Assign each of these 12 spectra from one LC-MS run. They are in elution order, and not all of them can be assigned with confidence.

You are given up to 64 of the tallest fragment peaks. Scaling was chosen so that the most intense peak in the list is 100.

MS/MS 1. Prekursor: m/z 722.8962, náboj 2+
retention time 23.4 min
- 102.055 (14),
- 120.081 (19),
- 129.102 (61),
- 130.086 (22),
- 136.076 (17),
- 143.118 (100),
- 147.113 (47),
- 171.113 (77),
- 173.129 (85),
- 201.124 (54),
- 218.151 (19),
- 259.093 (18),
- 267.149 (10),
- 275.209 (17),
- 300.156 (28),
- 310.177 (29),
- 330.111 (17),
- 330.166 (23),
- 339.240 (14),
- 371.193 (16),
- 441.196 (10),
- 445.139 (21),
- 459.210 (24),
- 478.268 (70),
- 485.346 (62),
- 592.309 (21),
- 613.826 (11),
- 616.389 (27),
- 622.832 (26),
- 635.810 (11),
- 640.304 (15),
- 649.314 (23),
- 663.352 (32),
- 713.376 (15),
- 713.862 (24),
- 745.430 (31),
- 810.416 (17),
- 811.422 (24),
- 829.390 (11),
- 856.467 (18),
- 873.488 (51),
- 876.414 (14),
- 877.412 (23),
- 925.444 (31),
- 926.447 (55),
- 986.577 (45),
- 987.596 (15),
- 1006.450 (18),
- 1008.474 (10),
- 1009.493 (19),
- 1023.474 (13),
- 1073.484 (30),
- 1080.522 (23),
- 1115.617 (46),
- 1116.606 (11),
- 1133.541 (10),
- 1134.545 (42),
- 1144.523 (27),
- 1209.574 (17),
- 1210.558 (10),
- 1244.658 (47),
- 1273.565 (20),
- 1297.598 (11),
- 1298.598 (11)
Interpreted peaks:
147.113 → y1
275.209 → y2
485.346 → y4
616.389 → y5
745.430 → y6
873.488 → y7
986.577 → y8
1115.617 → y9
1244.658 → y10
622.832 → y10^2
201.124 → b2
330.166 → b3
459.210 → b4
829.390 → b7
129.102 → y1-H2O
130.086 → y1-NH3
856.467 → y7-NH3
613.826 → y10-H2O^2
441.196 → b4-H2O
173.129 → a2
339.240 → int(PIK)
371.193 → int(ELQ)
102.055 → imm E
Top hit: SLEELQEMPIKK - 99%
Share of listed intensity explained: 43%
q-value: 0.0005
Order taken from the database: S1-L2, P9-I10

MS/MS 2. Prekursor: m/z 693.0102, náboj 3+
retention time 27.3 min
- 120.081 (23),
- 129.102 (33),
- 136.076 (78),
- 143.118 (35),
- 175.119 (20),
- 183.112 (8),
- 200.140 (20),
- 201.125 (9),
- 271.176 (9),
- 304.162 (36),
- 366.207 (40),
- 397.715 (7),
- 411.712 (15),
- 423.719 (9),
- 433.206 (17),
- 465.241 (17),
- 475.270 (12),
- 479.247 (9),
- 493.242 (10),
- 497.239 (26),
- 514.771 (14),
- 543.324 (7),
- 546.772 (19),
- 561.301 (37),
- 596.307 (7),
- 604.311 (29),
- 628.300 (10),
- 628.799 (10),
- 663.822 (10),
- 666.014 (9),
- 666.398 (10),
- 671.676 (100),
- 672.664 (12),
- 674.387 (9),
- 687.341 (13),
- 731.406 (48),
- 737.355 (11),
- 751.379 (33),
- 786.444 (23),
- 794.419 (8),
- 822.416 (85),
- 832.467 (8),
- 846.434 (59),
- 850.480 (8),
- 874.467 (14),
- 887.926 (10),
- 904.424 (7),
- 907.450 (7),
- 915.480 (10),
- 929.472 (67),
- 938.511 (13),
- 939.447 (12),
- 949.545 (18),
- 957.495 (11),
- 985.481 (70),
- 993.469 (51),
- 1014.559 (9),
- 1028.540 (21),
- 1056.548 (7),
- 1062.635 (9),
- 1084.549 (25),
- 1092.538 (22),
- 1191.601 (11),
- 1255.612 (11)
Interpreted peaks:
175.119 → y1
304.162 → y2
433.206 → y3
561.301 → y4
674.387 → y5
731.406 → y6
366.207 → y6^2
846.434 → y7
423.719 → y7^2
993.469 → y8
497.239 → y8^2
1092.538 → y9
546.772 → y9^2
1255.612 → y10
628.300 → y10^2
663.822 → y11^2
737.355 → y12^2
939.447 → y16^2
200.140 → b2
271.176 → b3
475.270 → b5
604.311 → b6
751.379 → b7
822.416 → b8
411.712 → b8^2
985.481 → b9
493.242 → b9^2
1084.549 → b10
929.472 → y8-CH4SO
465.241 → y8-CH4SO^2
1028.540 → y9-CH4SO
514.771 → y9-CH4SO^2
1191.601 → y10-CH4SO
596.307 → y10-CH4SO^2
183.112 → b2-NH3
794.419 → a8
1056.548 → a10
671.676 → precursor-CH4SO^3
120.081 → imm F
136.076 → imm Y
628.799 → y10^2 13C
Top hit: GK[Methyl]AGFEFAYVM[Oxidation]DGLKEER - 90%
Share of listed intensity explained: 79%
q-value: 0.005
Order taken from the database: G1-K2, G4-F5

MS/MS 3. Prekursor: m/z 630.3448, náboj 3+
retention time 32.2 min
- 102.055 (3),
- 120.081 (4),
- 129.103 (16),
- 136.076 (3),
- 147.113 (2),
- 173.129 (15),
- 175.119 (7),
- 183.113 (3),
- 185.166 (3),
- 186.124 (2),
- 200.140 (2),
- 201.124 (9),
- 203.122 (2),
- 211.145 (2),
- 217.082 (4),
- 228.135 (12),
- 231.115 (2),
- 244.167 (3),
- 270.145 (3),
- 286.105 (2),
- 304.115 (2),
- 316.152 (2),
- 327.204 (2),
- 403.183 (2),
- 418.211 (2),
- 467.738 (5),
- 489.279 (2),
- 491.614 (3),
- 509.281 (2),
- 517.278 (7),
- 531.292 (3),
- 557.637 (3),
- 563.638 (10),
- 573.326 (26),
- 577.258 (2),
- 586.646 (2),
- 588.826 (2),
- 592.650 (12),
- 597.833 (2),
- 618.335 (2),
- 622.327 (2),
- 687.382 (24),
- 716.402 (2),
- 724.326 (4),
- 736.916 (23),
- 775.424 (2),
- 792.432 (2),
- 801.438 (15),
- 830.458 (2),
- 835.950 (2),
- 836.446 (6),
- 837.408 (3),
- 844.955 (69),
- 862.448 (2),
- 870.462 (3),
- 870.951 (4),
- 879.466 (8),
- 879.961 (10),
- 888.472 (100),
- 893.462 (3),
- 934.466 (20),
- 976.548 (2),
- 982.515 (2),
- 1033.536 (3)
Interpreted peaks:
175.119 → y1
775.424 → y5
509.281 → y7^2
573.326 → y8^2
687.382 → y10^2
736.916 → y11^2
801.438 → y12^2
844.955 → y13^2
563.638 → y13^3
888.472 → y14^2
592.650 → y14^3
201.124 → b2
622.327 → y9-NH3^2
792.432 → y12-H2O^2
835.950 → y13-H2O^2
836.446 → y13-NH3^2
879.466 → y14-H2O^2
879.961 → y14-NH3^2
183.113 → b2-H2O
270.145 → b3-H2O
173.129 → a2
217.082 → int(SE)
286.105 → int(SSE-H2O)
304.115 → int(SSE)
316.152 → int(SEV)
403.183 → int(SSEV)
102.055 → imm E
Top hit: ISSEVLDKLEW[Oxidation]EIRR - 70%

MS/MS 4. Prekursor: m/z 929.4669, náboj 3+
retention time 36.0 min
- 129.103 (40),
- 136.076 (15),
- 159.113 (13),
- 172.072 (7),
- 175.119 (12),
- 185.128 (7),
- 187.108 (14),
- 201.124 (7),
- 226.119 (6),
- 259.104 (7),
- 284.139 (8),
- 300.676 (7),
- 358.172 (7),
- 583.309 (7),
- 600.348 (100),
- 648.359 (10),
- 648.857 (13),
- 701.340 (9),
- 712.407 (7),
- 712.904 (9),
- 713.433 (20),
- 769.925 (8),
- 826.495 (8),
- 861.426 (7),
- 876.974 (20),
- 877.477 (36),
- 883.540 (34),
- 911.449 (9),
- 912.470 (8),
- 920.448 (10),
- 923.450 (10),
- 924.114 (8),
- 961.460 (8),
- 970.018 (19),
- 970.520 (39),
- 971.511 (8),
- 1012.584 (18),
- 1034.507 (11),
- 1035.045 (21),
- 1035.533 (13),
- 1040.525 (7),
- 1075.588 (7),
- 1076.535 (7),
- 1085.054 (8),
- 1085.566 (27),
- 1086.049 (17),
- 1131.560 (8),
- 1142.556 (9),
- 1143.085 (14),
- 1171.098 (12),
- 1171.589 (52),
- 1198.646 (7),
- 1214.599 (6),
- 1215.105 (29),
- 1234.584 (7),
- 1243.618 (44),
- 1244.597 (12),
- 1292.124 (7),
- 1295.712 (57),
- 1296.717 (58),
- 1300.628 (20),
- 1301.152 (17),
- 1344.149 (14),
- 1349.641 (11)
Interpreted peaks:
175.119 → y1
600.348 → y5
300.676 → y5^2
713.433 → y6
883.540 → y8
1012.584 → y9
1198.646 → y10
1295.712 → y11
648.359 → y11^2
712.407 → y12^2
876.974 → y15^2
970.018 → y16^2
1085.054 → y18^2
1171.098 → y20^2
1214.599 → y21^2
187.108 → b2
358.172 → b4
1076.535 → y18-NH3^2
1234.584 → y22-NH3^2
159.113 → a2
923.450 → precursor-NH3^3
259.104 → int(SNG)
648.857 → y11^2 13C
712.904 → y12^2 13C
877.477 → y15^2 13C
970.520 → y16^2 13C
1085.566 → y18^2 13C
1171.589 → y20^2 13C
1215.105 → y21^2 13C
1296.717 → y11 13C
Top hit: VSNGSGDTEWSQNKPWEGLIPQSIR with an M+1 precursor - 55%; alternatively VSN[Deamidated]GSGDTEWSQNKPWEGLIPQSIR - 20%; alternatively VSNGSGDTEWSQN[Deamidated]KPWEGLIPQSIR - 20%
The 1 Da shift has two readings: isotope or deamidation.

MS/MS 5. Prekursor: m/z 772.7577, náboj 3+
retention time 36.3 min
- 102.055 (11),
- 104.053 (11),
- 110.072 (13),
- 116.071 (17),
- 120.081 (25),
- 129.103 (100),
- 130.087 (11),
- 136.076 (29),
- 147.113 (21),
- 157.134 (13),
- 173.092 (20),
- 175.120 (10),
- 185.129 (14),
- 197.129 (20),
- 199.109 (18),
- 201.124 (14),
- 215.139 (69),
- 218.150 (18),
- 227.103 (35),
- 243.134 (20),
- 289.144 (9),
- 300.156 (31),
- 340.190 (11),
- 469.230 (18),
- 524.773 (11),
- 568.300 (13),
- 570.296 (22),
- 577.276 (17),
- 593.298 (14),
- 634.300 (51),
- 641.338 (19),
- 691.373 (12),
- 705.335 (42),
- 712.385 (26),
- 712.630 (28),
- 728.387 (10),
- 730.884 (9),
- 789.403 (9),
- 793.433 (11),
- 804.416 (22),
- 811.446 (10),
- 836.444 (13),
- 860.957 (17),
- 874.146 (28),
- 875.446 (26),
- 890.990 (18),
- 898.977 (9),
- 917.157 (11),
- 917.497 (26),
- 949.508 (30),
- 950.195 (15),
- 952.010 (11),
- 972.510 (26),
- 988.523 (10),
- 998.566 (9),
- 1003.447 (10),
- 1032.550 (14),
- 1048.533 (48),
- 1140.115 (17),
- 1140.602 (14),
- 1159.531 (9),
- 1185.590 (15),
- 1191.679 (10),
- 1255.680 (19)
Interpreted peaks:
175.120 → y1
577.276 → y5
289.144 → y5^2
634.300 → y6
705.335 → y7
988.523 → y10
1255.680 → y13
952.010 → y19^2
185.129 → b2
300.156 → b3
728.387 → b7
875.446 → b8
1140.602 → b11-NH3
712.385 → b14-NH3^2
917.497 → b19-H2O^2
157.134 → a2
104.053 → imm M
120.081 → imm F
Top hit: IADLSLDFGKPVALGIAGP[Oxidation]GMTR with an M+1 precursor - 65%; alternatively IADLSLDFGKPVALGIAGPGM[Oxidation]TR with an M+1 precursor - 35%
Positional isomers that this scan does not fully resolve.

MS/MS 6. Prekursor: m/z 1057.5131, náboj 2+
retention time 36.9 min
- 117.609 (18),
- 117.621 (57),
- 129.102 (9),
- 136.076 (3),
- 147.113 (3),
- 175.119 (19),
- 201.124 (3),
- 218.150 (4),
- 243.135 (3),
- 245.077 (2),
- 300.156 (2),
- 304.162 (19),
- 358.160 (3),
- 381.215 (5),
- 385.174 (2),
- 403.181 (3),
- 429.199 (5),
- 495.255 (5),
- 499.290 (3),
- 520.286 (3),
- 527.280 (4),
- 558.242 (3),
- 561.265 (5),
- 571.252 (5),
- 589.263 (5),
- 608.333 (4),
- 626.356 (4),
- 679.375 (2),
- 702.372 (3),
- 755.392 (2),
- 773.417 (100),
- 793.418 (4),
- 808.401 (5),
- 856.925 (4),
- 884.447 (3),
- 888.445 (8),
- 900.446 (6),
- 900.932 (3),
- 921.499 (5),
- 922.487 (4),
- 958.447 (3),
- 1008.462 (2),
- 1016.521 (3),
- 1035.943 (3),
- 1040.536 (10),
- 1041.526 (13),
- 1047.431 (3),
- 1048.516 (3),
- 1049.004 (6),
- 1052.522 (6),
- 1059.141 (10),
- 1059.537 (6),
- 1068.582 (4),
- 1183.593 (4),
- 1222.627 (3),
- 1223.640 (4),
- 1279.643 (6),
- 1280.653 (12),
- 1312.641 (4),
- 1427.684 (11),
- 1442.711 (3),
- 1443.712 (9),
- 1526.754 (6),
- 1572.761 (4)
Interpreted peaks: no assignments
Top hit: unassigned

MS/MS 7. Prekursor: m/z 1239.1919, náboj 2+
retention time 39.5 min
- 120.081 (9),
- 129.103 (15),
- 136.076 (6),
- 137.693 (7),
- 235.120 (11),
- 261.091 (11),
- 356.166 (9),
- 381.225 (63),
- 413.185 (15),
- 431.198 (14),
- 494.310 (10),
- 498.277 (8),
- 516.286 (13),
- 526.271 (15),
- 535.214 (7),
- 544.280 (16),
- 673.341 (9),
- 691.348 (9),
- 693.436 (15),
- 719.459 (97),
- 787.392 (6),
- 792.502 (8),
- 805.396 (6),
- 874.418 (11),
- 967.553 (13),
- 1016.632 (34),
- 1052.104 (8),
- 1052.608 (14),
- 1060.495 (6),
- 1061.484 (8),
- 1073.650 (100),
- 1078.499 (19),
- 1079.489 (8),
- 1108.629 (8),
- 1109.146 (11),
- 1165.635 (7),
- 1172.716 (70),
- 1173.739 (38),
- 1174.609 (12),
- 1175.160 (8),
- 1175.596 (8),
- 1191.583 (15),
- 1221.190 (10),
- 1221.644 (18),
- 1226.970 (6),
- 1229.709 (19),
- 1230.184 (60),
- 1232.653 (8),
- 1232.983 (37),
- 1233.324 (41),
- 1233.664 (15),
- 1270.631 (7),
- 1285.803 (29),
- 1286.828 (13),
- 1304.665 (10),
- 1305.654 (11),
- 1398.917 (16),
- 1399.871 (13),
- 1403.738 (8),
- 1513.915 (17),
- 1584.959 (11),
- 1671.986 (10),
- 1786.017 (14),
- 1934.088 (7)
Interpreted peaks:
381.225 → y3
494.310 → y4
719.459 → y6
1016.632 → y9
1073.650 → y10
1172.716 → y11
1285.803 → y12
1513.915 → y14
1584.959 → y15
1671.986 → y16
1786.017 → y17
1052.104 → y20^2
261.091 → b2
431.198 → b4
544.280 → b5
691.348 → b6
805.396 → b7
1078.499 → b10
1191.583 → b11
1304.665 → b12
1403.738 → b13
1165.635 → b22^2
129.103 → y1-H2O
356.166 → b3-H2O
413.185 → b4-H2O
526.271 → b5-H2O
673.341 → b6-H2O
787.392 → b7-H2O
874.418 → b8-H2O
1060.495 → b10-H2O
516.286 → a5
1230.184 → precursor-NH3^2
235.120 → int(PH)
120.081 → imm F
1052.608 → y20^2 13C
Top hit: EMLGLFNSADLIVGPTVPKLPHK with an M+1 precursor - 99%
Share of listed intensity explained: 67%
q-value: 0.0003
Order taken from the database: E1-M2, P15-V17, P18-K19, P21-H22

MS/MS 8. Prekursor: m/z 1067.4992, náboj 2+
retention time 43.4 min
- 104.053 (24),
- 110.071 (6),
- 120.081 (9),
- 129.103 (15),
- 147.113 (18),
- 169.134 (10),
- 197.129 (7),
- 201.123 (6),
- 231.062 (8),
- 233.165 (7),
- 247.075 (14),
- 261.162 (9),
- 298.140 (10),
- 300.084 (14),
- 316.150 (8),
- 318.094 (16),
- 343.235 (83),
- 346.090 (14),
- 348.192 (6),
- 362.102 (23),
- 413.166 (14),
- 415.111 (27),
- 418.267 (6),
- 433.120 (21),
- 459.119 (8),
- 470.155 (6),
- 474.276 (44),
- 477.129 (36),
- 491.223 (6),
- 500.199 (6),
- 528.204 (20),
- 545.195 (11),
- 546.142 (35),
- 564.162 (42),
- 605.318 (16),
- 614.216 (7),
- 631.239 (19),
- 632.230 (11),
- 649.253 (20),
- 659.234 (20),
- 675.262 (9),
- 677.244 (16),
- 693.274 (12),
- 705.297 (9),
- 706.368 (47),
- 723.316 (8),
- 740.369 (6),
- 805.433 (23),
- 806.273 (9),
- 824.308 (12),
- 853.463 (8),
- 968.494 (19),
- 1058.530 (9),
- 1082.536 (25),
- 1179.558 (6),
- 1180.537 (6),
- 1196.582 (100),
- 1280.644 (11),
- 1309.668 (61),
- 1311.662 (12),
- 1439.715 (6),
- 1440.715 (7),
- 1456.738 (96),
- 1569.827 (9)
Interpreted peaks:
147.113 → y1
343.235 → y3
474.276 → y4
605.318 → y5
706.368 → y6
805.433 → y7
968.494 → y8
1082.536 → y9
1196.582 → y10
1309.668 → y11
1456.738 → y12
1569.827 → y13
247.075 → b2
362.102 → b3
477.129 → b4
564.162 → b5
677.244 → b6
824.308 → b7
129.103 → y1-H2O
1179.558 → y10-NH3
1439.715 → y12-NH3
459.119 → b4-H2O
659.234 → b6-H2O
649.253 → a6
169.134 → int(PV-CO)
197.129 → int(PV)
201.123 → int(SI)
231.062 → int(DD)
233.165 → int(IF-CO)
261.162 → int(IF)
298.140 → int(DSI-H2O)
300.084 → int(DDS-H2O)
316.150 → int(DSI)
318.094 → int(DDS)
346.090 → int(DDD)
348.192 → int(SIF)
433.120 → int(DDDS)
491.223 → int(NNYV)
104.053 → imm M
120.081 → imm F
1440.715 → y12-NH3 13C
Top hit: MDDDSIFINNYVTMMPVK with an M+1 precursor - 99%
Share of listed intensity explained: 78%
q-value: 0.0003
Order taken from the database: M1-D2, P16-V17

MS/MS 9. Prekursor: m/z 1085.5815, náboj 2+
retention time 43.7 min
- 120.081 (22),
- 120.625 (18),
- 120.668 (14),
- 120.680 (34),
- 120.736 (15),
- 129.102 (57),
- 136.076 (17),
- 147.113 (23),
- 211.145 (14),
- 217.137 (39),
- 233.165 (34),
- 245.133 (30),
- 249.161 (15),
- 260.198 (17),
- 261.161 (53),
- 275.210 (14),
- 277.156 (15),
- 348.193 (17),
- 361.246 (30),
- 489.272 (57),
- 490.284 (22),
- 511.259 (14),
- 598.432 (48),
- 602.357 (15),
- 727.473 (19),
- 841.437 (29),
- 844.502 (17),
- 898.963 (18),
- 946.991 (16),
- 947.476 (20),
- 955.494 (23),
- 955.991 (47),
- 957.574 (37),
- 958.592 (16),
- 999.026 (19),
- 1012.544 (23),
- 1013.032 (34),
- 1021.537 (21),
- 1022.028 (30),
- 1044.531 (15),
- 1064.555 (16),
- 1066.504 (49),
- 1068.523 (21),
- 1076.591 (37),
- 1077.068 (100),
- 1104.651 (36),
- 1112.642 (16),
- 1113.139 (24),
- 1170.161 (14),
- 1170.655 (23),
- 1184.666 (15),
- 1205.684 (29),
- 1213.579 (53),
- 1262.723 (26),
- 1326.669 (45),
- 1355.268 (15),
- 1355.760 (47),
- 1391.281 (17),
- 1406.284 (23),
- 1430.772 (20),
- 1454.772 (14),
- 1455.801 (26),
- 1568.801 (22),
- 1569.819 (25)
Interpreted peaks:
147.113 → y1
260.198 → y2
361.246 → y3
490.284 → y4
1066.504 → y9
1213.579 → y10
1326.669 → y11
1454.772 → y12
1568.801 → y13
841.437 → y14^2
898.963 → y15^2
955.494 → y16^2
261.161 → b2
489.272 → b4
602.357 → b5
844.502 → b7
957.574 → b8
1104.651 → b9
955.991 → b16^2
129.102 → y1-H2O
1184.666 → b10-NH3
946.991 → b16-H2O^2
947.476 → b16-NH3^2
233.165 → a2
1077.068 → precursor-NH3^2
120.081 → imm F
Top hit: FLIDINKLFPEEQAETLK plus a sodium ion in place of a proton (+21.982 Da), site not determined - 45%; alternatively FLIDINKLFPEEQAETIK with a sodium ion in place of a proton (+21.982 Da) (unlocalised) - 45%
Mass alone cannot separate the I and L versions.

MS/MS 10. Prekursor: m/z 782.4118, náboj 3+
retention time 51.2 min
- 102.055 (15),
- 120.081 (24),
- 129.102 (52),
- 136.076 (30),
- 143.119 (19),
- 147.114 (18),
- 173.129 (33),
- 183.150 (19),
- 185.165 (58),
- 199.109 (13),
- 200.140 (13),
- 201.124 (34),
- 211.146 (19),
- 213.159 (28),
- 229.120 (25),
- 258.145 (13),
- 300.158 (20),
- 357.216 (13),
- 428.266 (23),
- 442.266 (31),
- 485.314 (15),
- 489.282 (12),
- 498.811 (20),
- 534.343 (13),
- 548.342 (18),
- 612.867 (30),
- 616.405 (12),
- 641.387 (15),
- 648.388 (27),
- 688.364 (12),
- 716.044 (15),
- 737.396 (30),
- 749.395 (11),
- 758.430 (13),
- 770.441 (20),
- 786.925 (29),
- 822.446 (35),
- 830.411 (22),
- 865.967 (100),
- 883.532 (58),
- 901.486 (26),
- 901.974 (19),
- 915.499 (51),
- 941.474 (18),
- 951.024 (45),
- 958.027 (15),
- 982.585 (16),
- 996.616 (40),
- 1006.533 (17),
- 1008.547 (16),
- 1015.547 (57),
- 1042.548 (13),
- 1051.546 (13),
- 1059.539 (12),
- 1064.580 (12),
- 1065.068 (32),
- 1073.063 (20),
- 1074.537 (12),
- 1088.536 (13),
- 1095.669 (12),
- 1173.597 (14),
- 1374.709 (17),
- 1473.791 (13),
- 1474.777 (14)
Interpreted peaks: no assignments
Top hit: unknown

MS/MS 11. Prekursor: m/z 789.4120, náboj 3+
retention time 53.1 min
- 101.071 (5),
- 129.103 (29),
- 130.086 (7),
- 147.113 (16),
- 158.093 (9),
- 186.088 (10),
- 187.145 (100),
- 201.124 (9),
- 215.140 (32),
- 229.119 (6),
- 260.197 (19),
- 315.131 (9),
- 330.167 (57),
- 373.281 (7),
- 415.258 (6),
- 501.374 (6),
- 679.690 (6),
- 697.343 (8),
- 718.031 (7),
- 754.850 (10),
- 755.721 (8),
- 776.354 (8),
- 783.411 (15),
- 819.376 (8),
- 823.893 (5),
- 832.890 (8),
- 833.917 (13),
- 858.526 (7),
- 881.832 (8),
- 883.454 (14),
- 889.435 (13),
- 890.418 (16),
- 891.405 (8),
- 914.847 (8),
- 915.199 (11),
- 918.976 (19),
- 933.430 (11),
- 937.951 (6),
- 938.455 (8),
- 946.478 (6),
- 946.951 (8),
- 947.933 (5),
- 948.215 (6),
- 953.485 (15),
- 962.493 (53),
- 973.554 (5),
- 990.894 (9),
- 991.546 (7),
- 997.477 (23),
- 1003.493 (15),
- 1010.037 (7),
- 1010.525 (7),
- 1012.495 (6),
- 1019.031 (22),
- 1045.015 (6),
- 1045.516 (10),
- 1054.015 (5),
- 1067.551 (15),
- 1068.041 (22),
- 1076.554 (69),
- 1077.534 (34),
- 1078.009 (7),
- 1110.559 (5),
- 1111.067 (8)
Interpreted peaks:
147.113 → y1
260.197 → y2
373.281 → y3
187.145 → y3^2
501.374 → y4
858.526 → y7
833.917 → y15^2
883.454 → y16^2
918.976 → y17^2
962.493 → y18^2
1019.031 → y19^2
679.690 → y19^3
1076.554 → y20^2
718.031 → y20^3
215.140 → b2
330.167 → b3
997.477 → b19^2
1054.015 → b20^2
1110.559 → b21^2
129.103 → y1-H2O
130.086 → y1-NH3
953.485 → y18-H2O^2
1010.037 → y19-H2O^2
1010.525 → y19-NH3^2
1067.551 → y20-H2O^2
1068.041 → y20-NH3^2
1045.015 → b20-H2O^2
1045.516 → b20-NH3^2
783.411 → precursor-H2O^3
158.093 → int(NA-CO)
186.088 → int(NA)
201.124 → int(IS)
229.119 → int(LD)
101.071 → imm Q
1111.067 → b21^2 13C
Top hit: TLDISAVSNAQAIADEVEKILK with a calcium ion in place of two protons (+37.947 Da) (unlocalised) - 90%

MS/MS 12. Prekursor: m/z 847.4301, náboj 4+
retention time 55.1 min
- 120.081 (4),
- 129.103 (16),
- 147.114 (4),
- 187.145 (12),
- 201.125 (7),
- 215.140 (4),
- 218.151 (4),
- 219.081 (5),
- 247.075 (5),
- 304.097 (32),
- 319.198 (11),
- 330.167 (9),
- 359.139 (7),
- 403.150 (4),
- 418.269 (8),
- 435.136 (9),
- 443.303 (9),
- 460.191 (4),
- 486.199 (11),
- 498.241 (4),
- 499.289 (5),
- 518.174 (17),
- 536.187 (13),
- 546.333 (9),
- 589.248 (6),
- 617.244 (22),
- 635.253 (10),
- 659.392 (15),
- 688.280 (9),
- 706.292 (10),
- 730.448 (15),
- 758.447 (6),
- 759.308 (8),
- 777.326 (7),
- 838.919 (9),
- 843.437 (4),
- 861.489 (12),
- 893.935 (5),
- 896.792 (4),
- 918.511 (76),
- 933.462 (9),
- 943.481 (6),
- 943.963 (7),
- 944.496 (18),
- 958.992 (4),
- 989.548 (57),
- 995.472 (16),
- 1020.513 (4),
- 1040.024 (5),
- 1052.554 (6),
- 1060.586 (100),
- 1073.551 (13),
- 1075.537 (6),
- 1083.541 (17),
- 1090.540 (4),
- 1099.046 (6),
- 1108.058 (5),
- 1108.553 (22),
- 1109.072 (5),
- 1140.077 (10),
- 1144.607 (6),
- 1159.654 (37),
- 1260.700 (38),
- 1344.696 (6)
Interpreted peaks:
147.114 → y1
443.303 → y4
758.447 → y7
944.496 → y9
1073.551 → y10
933.462 → y17^2
1040.024 → y19^2
1083.541 → y20^2
1140.077 → y21^2
995.472 → b9
498.241 → b9^2
1108.553 → b10
893.935 → b16^2
943.481 → b17^2
1108.058 → b20^2
129.103 → y1-H2O
1090.540 → b10-H2O
1099.046 → b20-H2O^2
120.081 → imm F
Top hit: KLSFSSSEEIISNVENVLESVEGEVSEPAKK with a sodium ion in place of a proton (+21.982 Da); the site is not settled - 40%

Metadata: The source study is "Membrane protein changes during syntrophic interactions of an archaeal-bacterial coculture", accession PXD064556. Species in the dataset: Nitratidesulfovibrio vulgaris str. Hildenborough and Methanococcus maripaludis S2. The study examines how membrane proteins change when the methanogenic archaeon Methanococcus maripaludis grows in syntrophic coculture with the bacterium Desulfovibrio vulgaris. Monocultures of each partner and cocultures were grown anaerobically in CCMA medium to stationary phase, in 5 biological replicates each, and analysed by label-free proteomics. Recorded for this sample: treatment: monoculture; material: whole cells; medium: CCMA medium, anaerobic, 37 °C; time: stationary phase. The protease used was trypsin. These are HCD spectra acquired on Orbitrap Exploris 480.